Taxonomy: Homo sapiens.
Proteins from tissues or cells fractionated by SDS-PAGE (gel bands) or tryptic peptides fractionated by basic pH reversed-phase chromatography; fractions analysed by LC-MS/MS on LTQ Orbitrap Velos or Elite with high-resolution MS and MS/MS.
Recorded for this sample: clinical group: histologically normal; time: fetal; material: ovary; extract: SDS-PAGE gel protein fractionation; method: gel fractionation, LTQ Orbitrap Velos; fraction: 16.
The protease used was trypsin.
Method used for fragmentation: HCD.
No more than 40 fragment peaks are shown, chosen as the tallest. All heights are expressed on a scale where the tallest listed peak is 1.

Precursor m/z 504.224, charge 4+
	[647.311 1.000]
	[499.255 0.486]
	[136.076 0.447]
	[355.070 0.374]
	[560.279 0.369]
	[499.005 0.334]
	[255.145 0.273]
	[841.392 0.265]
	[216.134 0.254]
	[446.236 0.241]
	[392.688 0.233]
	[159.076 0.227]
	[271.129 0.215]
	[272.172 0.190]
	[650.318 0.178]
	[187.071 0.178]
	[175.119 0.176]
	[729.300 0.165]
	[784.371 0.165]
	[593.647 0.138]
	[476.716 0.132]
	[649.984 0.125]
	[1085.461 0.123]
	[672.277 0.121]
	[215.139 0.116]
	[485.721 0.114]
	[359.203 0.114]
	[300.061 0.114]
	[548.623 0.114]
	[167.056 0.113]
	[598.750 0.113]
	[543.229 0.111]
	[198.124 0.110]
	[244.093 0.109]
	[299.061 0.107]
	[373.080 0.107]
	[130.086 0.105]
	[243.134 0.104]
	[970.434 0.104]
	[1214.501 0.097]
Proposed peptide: [Acetyl]-IDASKNEEDEGHSNSSPR
ID confidence: 0.99
Modifications: acetylation on the N-terminus; Formula: C79H124N26O36; From protein: Heterogeneous nuclear ribonucleoprotein D0 (HNRNPD, Q14103); Location: 68-85; Species: Homo sapiens; Observed mass: 2012.867 Da; Order not shown by the fragments: I1-D2, A3-K5
Marked peaks: 159.076 (internal-AS) | 175.119 (y1) | 187.071 (internal-DA) | 198.124 (internal-SK-H2O) | 216.134 (internal-SK) | 243.134 (a2) | 244.093 (internal-NE) | 255.145 (y2-NH3) | 271.129 (b2) | 272.172 (y2) | 359.203 (y3) | 392.688 (y7^2) | 446.236 (y4) | 476.716 (y9-H2O^2) | 485.721 (y9^2) | 543.229 (y10^2) | 560.279 (y5) | 598.750 (y11-H2O^2) | 647.311 (y6) | 672.277 (y12^2) | 729.300 (y13^2) | 784.371 (y7) | 841.392 (y8) | 970.434 (y9) | 1085.461 (y10) | 1214.501 (y11)